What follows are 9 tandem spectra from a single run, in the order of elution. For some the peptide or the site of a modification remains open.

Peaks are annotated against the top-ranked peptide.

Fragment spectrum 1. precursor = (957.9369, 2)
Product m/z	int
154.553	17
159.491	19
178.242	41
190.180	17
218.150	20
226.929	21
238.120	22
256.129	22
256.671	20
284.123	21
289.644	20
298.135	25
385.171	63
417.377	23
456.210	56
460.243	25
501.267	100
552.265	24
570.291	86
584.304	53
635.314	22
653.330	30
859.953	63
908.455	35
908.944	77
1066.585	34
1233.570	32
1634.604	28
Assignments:
ion	m/z
y_2	218.150
y_5	501.267
b_3	256.129
b_4	385.171
b_5	456.210
b_6	584.304
y_6-H3PO4	570.291
y_11-H3PO4	1066.585
b_3-H2O	238.120
b_7-H3PO4	653.330
precursor-H3PO4++	908.944
int PGE	284.123
Candidate: SPAEAKS[Phospho]PATVKS[Phospho]PGEAK (prob. 0.90)
Molecular formula: C75H129N21O33P2
Calculated monoisotopic mass: 1913.8537 Da
Intensity explained: 57%

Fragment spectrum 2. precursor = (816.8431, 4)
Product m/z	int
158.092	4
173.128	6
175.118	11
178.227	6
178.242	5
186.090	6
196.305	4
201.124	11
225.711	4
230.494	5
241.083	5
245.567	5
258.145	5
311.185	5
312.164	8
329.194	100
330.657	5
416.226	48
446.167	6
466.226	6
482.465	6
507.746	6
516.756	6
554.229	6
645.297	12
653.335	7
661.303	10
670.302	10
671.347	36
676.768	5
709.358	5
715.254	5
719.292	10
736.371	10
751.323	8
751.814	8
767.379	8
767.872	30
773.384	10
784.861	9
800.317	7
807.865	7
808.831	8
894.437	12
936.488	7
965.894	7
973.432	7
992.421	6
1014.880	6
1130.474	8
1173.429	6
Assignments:
ion	m/z
y_1	175.118
y_3	329.194
y_7	645.297
y_15++	800.317
y_19++	1014.880
y_20+++	715.254
b_2	201.124
b_8	936.488
y_1-NH3	158.092
y_3-H2O	311.185
y_3-NH3	312.164
y_15-H3PO4++	751.323
y_16-H3PO4++	808.831
y_19-H3PO4++	965.894
b_9-H2O++	516.756
a_2	173.128
Candidate: LSLQHTQQNADGQEDGESERNS[Phospho]DGSGDPGR (prob. 0.45); alternatively LSLQHTQQNADGQEDGES[Phospho]ERNSDGSGDPGR (prob. 0.45)

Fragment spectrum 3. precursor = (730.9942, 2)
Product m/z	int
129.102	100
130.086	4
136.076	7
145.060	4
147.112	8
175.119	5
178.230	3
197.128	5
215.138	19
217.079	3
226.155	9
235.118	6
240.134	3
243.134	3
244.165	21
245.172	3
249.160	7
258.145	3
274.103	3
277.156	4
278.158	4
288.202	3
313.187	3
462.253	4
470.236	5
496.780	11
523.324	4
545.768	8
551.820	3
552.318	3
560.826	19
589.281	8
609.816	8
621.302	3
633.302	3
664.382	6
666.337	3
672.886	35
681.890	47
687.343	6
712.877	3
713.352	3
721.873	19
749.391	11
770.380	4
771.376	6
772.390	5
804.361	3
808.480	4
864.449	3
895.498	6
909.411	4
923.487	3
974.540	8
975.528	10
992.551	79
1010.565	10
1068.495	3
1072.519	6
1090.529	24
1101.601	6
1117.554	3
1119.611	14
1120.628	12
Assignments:
ion	m/z
y_1	175.119
y_2	288.202
Candidate: KKGLLLRPVAPLR (prob. 0.60)

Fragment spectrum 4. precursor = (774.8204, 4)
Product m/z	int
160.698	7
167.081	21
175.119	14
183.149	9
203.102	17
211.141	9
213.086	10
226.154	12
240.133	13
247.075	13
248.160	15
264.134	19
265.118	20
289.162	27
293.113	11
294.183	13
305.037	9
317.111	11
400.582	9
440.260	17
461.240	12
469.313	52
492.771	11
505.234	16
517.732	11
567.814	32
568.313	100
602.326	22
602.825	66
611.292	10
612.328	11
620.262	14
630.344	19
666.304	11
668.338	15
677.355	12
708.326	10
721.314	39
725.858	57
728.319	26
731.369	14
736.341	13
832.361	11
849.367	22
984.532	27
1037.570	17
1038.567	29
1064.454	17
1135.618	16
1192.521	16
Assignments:
ion	m/z
y_1	175.119
y_3	289.162
y_5	505.234
y_6	620.262
y_7	721.314
y_8	849.367
y_10	1064.454
y_11	1192.521
b_2	293.113
a_2	265.118
Candidate: EYVS[Phospho]NDATQSDDEEKLQSQQTDTDGGR (prob. 0.45); alternatively EYVSNDATQS[Phospho]DDEEKLQSQQTDTDGGR (prob. 0.25); alternatively EYVSNDAT[Phospho]QSDDEEKLQSQQTDTDGGR (prob. 0.15)

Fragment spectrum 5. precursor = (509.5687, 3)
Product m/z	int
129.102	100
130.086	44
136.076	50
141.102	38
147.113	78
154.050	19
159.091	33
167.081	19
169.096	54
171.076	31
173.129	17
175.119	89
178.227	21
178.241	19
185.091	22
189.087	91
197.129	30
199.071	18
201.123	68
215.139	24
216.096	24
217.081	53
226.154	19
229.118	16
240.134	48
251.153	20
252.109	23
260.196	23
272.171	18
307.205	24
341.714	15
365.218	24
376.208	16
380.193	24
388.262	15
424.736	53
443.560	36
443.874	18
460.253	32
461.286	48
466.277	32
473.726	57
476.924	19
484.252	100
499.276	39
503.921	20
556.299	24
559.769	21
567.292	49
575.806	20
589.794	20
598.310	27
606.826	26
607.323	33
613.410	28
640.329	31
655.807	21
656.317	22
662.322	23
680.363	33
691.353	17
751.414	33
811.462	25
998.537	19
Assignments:
ion	m/z
y_1	147.113
y_2	260.196
y_5++	307.205
y_10++	655.807
b_2	217.081
y_1-H2O	129.102
y_1-NH3	130.086
y_6-H3PO4++	341.714
y_7-H3PO4	811.462
y_8-H3PO4++	499.276
y_9-H3PO4++	556.299
y_10-H3PO4++	606.826
b_2-H2O	199.071
a_2	189.087
Imm-W	159.091
y_10-H3PO4++ isotope	607.323
Candidate: SETNWES[Phospho]PKQIK (prob. 0.99)
Molecular formula: C63H100N17O25P
Calculated monoisotopic mass: 1525.6814 Da
Intensity explained: 30%

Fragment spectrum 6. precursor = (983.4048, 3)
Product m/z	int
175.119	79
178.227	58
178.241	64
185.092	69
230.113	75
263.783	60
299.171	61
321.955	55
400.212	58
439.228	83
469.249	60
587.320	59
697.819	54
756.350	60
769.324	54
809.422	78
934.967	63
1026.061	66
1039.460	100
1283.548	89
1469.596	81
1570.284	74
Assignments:
ion	m/z
y_1	175.119
y_3	439.228
y_6	809.422
y_8	1039.460
y_10	1283.548
y_12	1469.596
b_3	299.171
b_4	400.212
b_8-NH3	769.324
int PS	185.092
int QT	230.113
Candidate: VAQTPDSSDGGLS[Phospho]PSGEDEDDEQLTYR (prob. 0.55); alternatively VAQTPDS[Phospho]SDGGLSPSGEDEDDEQLTYR (prob. 0.10); alternatively VAQTPDSS[Phospho]DGGLSPSGEDEDDEQLTYR (prob. 0.10); alternatively VAQTPDSSDGGLSPS[Phospho]GEDEDDEQLTYR (prob. 0.05)

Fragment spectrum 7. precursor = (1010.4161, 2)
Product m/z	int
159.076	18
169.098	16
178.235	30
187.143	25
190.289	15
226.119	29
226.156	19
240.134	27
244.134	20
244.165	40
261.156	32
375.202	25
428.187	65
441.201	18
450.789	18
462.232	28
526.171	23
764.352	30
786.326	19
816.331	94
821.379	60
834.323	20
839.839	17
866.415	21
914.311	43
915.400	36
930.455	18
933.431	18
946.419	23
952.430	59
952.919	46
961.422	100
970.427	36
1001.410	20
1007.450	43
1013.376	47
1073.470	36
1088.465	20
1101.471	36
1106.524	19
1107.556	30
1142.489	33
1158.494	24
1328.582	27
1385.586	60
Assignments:
ion	m/z
y_2	261.156
y_3	375.202
y_4	462.232
y_8	764.352
y_9	821.379
y_10	1007.450
y_11	1106.524
b_4	526.171
b_7	914.311
b_8	1013.376
b_4-H3PO4	428.187
b_7-H3PO4	816.331
b_8-H3PO4	915.400
b_9-H3PO4	1101.471
b_10-H3PO4	1158.494
precursor-H3PO4++	961.422
precursor-H2O++	1001.410
int SA	159.076
Candidate: RS[Phospho]SDSWDVWGSGSASNNK (prob. 0.50); alternatively RSS[Phospho]DSWDVWGSGSASNNK (prob. 0.40)

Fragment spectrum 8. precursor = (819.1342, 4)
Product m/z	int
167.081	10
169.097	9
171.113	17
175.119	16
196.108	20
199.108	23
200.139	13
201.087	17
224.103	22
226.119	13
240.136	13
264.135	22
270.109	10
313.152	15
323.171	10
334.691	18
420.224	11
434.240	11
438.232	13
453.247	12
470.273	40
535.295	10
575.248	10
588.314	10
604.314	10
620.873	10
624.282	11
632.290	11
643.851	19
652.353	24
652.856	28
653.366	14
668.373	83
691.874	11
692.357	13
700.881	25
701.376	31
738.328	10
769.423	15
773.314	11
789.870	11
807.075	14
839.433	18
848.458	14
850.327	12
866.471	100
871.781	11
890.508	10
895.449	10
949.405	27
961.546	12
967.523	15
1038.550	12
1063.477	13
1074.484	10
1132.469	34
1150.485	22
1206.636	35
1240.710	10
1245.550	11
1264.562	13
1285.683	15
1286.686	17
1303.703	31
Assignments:
ion	m/z
y_1	175.119
y_4	470.273
y_6	668.373
y_6++	334.691
y_7	769.423
y_8	866.471
y_9	967.523
y_10	1038.550
y_12	1206.636
y_13	1303.703
y_13++	652.353
y_14++	700.881
b_4	313.152
b_6	575.248
b_10	949.405
b_13	1150.485
y_4-NH3	453.247
y_8-H2O	848.458
y_13-H2O	1285.683
y_13-NH3	1286.686
y_13-NH3++	643.851
y_14-H2O++	691.874
y_14-NH3++	692.357
b_2-H2O	167.081
b_3-H2O	224.103
b_13-H2O	1132.469
b_14-H2O	1245.550
int PA	169.097
int TP-CO	171.113
int TP	199.108
int AE	201.087
int PGA	226.119
int PAA	240.136
int PPPAA	434.240
int PPAAT	438.232
y_13++ isotope	652.856
Candidate: SPGAFDMSGVGGSLAESVGS[Phospho]PPPAATPTPTPPTR (prob. 0.50); alternatively SPGAFDMSGVGGSLAES[Phospho]VGSPPPAATPTPTPPTR (prob. 0.40)

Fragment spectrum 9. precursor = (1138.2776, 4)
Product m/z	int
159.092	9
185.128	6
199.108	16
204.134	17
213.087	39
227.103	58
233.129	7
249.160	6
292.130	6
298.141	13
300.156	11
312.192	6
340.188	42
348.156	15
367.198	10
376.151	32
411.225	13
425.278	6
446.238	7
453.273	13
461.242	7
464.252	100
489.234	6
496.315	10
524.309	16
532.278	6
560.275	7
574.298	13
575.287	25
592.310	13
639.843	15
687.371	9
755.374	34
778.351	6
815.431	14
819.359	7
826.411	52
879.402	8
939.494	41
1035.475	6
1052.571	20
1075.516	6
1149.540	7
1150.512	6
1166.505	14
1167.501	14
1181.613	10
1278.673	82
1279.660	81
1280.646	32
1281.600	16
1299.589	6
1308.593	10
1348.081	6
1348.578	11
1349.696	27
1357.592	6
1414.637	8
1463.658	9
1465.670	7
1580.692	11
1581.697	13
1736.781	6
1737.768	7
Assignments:
ion	m/z
y_2	204.134
y_3	367.198
y_4	464.252
y_5	592.310
y_6	755.374
y_7	826.411
y_8	939.494
y_9	1052.571
y_10	1181.613
y_11	1278.673
y_11++	639.843
b_2	185.128
b_3	300.156
b_10	1166.505
b_12	1465.670
b_13	1580.692
b_14++	819.359
b_15	1736.781
y_4-H2O	446.238
y_5-NH3	575.287
b_19-H2O++	1075.516
b_20-NH3++	1149.540
b_23-H2O++	1348.081
b_23-NH3++	1348.578
int PE-CO	199.108
int PD	213.087
int PE	227.103
int YQ	292.130
int APE	298.141
int PEI	340.188
int PDY	376.151
int IAPE	411.225
int PEII	453.273
int PDYI	489.234
int PEIIA	524.309
int PDYIA	560.275
int PEIIAY	687.371
Imm-W	159.092
b_10 isotope	1167.501
b_13 isotope	1581.697
Candidate: IADFGMC[Carbamidomethyl]KENIWDGVTTKTFC[Carbamidomethyl]GT[Phospho]PDYIAPEIIAYQPYGK (prob. 0.35); alternatively IADFGMC[Carbamidomethyl]KENIWDGVTT[Phospho]KTFC[Carbamidomethyl]GTPDYIAPEIIAYQPYGK (prob. 0.20); alternatively IADFGMC[Carbamidomethyl]KENIWDGVTTKT[Phospho]FC[Carbamidomethyl]GTPDYIAPEIIAYQPYGK (prob. 0.15); alternatively IADFGMC[Carbamidomethyl]KENIWDGVT[Phospho]TKTFC[Carbamidomethyl]GTPDYIAPEIIAYQPYGK (prob. 0.10)

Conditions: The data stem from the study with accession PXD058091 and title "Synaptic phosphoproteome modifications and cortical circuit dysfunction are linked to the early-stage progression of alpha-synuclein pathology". The analysed material came from Mus musculus. Conditions of this sample: strain: C57; material: sensorimotor cortex homogenate; treatment: alpha-synuclein preformed fibrils; time: 3 months post-injection; extract: phosphopeptide enrichment (PolyMAC). Protein digestion was performed with trypsin. The spectra come from Orbitrap Fusion Lumos, and fragmentation was by HCD.